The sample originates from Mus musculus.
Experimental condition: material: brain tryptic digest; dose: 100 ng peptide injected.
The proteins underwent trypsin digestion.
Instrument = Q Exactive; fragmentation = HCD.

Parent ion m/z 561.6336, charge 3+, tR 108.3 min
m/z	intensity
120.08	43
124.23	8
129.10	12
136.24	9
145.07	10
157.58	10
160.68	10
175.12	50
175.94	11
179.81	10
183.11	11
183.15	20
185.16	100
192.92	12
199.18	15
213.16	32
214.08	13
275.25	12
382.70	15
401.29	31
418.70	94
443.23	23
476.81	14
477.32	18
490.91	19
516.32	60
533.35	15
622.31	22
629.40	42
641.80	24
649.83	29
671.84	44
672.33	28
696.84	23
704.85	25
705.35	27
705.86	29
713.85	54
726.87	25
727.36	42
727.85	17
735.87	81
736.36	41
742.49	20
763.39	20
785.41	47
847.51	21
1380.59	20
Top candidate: IVQVTAADAFLDLIR with a calcium ion in place of two protons (+37.947 Da) (unlocalised) (fairly high, 90%)
Source protein: Excitatory amino acid transporter 1 (Slc1a3, P56564)
Location: 161-175
Observed mass: 1681.879 Da
Annotation: immonium F = 120.08 | y1 = 175.12 | a2 = 185.16 | b2 = 213.16 | y3 = 401.29 | y13^3+ = 490.91 | y4 = 516.32 | y11^2+ = 622.31 | y5 = 629.40 | y12^2+ = 671.84 | y13-H2O^2+ = 726.87 | y13-NH3^2+ = 727.36 | y13^2+ = 735.87 | y14^2+ = 785.41 | y7 = 847.51